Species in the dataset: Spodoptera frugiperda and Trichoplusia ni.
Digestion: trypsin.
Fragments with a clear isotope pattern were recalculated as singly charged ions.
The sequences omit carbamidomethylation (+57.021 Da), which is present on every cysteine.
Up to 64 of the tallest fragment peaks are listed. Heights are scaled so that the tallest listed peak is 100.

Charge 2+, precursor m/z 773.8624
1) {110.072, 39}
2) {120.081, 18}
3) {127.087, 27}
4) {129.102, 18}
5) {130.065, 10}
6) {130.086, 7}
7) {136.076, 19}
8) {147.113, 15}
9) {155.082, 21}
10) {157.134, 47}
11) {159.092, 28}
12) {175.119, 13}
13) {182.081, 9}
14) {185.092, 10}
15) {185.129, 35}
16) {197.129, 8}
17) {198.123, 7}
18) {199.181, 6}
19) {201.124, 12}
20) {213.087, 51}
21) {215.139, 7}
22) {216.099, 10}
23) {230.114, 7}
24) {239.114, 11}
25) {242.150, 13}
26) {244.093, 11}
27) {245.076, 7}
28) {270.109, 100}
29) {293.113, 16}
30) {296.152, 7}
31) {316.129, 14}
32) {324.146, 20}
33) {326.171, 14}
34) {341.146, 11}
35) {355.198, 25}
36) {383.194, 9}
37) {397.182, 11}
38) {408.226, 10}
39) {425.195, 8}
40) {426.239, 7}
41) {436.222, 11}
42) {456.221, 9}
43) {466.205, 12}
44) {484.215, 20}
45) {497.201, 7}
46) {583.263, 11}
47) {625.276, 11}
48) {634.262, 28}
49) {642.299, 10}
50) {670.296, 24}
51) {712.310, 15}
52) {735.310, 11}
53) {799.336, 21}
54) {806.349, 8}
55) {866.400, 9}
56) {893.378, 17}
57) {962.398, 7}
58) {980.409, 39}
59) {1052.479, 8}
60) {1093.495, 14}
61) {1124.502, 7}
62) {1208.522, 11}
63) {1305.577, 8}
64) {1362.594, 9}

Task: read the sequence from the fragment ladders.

The 2+ precursor ion, m/z 773.8624, has neutral mass 1545.710 Da.

y ions: C-terminus first, starting mass water plus a proton (19.018):
y1 182.081: +163.063 = Y
y3 497.201: +315.120 = a gap that could be E + W
y4 634.262: +137.061 = H
y5 735.310: +101.048 = T
y6 806.349: +71.039 = A
y7 893.378: +87.029 = S
y8 980.409: +87.031 = S
y9 1093.495: +113.086 = L/I
y10 1208.522: +115.027 = D
y11 1305.577: +97.055 = P
y12 1362.594: +57.017 = G
The last y ion falls 184.12 short of MH+, which corresponds to a gap that could be A + L/I

b series, read from the N-terminus, starting from a proton (1.007):
b2 185.129: +184.122 = a gap that could be A + L/I
b3 242.150: +57.021 = G

These singly charged ions give only part of the sequence: {184.122}GPDLSSATH{315.120}Y. L is written for L/I.

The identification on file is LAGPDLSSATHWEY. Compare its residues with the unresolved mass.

The gap of 184.122 is LA, calculated 184.121.
The gap of 315.120 is WE, calculated 315.122.
Total: 1545.710 Da calculated, 1545.710 Da from the precursor.

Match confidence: 99%
Fragment assignments: 270.109 -> int. GPD, 157.134 -> a2, 110.072 -> imm(H), 980.409 -> y8, 185.129 -> b2, 634.262 -> y4, 159.092 -> imm(W), 136.076 -> imm(Y), 893.378 -> y7, 293.113 -> y2-H2O, 1093.495 -> y9, 326.171 -> int. PDL, 242.150 -> b3, 397.182 -> int. SATH, 341.146 -> int. AGPD, 1208.522 -> y10, 735.310 -> y5, 436.222 -> b5-H2O, 182.081 -> y1, 1362.594 -> y12, 383.194 -> int. GPDL, 425.195 -> int. THW, 1305.577 -> y11, 806.349 -> y6, 962.398 -> y8-H2O, 497.201 -> y3